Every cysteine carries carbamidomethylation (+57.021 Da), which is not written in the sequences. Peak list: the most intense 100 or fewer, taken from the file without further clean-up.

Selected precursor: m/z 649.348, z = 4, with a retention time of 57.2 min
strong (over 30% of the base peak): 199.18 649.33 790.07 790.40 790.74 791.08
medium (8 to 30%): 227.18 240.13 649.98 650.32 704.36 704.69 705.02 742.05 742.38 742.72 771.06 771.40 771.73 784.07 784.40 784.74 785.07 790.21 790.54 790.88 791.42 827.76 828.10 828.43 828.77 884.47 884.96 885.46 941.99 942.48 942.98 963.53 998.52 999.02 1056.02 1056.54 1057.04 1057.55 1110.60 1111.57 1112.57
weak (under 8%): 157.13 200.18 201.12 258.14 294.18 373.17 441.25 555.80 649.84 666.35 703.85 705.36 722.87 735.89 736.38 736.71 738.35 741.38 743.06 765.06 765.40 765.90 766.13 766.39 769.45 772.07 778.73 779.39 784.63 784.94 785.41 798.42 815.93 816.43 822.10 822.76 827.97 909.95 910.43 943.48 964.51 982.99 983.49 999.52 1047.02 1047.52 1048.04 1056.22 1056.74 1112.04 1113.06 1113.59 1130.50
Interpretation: LLGSIDIDHTQYKFGHTKVFFK
Reliability: very strong
Chemical formula: C123H184N30O32
Theoretical neutral mass: 2593.3693 Da
Backbone bonds with an ion: 14 of 21
Measured neutral mass: 2593.363 Da
Stretches of unproven order: T10-K13, G15-H16, T17-V19, F21-K22
Annotated peaks: y2 (294.18), y3 (441.25), y6 (769.45), y8 (963.53), y9 (1110.60), y9++ (555.80), y13++ (815.93), y14++ (884.47), y15++ (941.99), y16++ (998.52), y17++ (1056.02), y17+++ (704.36), y18+++ (742.05), y19+++ (771.06), y20+++ (790.07), y21+++ (827.76), b2 (227.18), b9 (964.51), y17-H2O++ (1047.02), a2 (199.18), SI internal (201.12), LGS-H2O internal (240.13), LGS internal (258.14), a2 iso1 (200.18), y17+++ iso1 (704.69), y17+++ iso2 (705.02), y17+++ iso3 (705.36), y18+++ iso1 (742.38), y18+++ iso2 (742.72), y18+++ iso3 (743.06), y19+++ iso1 (771.40), y19+++ iso2 (771.73), y19+++ iso3 (772.07), y20+++ iso1 (790.40), y20+++ iso2 (790.74), y20+++ iso3 (791.08), y13++ iso1 (816.43), y21+++ iso1 (828.10), y21+++ iso2 (828.43), y14++ iso1 (884.96), y15++ iso1 (942.48), y15++ iso2 (942.98), y15++ iso3 (943.48), y16++ iso1 (999.02), y16++ iso2 (999.52), y17-H2O++ iso1 (1047.52)

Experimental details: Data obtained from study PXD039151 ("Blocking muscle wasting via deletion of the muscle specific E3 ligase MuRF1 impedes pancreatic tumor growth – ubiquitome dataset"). The sample derives from Mus musculus. The study asks whether the muscle-specific E3 ubiquitin ligase MuRF1 is required for muscle wasting caused by pancreatic cancer. Wild-type and MuRF1 knockout mice received orthotopic KPC pancreatic tumor cells or saline (sham), and tibialis anterior muscles were collected over tumor progression. This dataset covers the ubiquitinome, measured on pooled muscle samples per group. Conditions of this sample: material: tibialis anterior muscle (pooled); extract: diGly (K-ε-GG) ubiquitin remnant peptide enrichment. Protein digestion was performed with trypsin. Run on Orbitrap Fusion Lumos, fragmented with HCD.